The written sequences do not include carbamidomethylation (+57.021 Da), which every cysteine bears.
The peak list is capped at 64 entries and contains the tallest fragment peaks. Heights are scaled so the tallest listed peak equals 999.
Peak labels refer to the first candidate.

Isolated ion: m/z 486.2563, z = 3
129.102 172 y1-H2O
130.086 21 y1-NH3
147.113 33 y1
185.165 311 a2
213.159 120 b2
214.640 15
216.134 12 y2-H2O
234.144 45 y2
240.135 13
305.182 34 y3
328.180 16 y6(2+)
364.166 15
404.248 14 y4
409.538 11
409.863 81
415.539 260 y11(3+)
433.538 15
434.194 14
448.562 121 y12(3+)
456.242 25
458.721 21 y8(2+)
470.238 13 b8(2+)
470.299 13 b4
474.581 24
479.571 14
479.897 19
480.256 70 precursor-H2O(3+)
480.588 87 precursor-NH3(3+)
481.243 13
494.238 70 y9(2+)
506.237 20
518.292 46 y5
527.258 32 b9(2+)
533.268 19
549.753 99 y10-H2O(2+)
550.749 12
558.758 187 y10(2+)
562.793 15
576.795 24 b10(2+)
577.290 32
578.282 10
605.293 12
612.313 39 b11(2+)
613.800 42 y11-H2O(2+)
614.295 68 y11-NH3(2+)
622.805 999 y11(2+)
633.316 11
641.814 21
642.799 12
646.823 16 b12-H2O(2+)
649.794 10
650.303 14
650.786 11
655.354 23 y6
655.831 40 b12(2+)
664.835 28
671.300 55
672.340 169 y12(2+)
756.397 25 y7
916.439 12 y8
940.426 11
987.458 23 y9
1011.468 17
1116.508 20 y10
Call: LVKEACTHNVASK
Chance of being right: 99%
Other possibilities: none in contention
Theoretical neutral mass: 1455.7504 Da; Mass error: -2.3 ppm; Cleavages seen: 12 of 12; Measured neutral mass: 1455.747 Da; Residues whose order the peaks leave open: none

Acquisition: Recorded for this sample: run type: standard. Fragmentation by HCD. Source: synthetic peptides.